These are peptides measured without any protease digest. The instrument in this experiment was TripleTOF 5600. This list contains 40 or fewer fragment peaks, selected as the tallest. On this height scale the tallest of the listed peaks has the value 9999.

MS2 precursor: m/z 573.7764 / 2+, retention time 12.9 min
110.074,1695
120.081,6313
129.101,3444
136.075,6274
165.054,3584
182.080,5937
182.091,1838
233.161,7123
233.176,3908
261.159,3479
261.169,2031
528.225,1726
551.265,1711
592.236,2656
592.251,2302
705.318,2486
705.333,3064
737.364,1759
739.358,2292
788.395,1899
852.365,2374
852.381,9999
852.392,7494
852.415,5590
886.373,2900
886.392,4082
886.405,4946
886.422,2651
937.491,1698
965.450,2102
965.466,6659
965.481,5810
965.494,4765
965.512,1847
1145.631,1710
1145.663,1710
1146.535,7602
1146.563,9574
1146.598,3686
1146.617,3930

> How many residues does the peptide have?
9 amino acid residues.

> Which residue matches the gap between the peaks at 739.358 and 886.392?
The residue matching the gap of 147.034 is methionine (M) with oxidation, residue mass 147.035.

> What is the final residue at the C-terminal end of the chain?
Tyrosine, Y.

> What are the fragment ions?
y1: 182.080
y6: 739.358
y7: 886.392
b2: 261.159
b6: 737.364
b7: 852.392
b8: 965.481
b7-64: 788.395
a2: 233.161
immonium F: 120.081
immonium Y: 136.075

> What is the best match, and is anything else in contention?
FLM[Oxidation]KNSDLY
Estimated confidence: 99%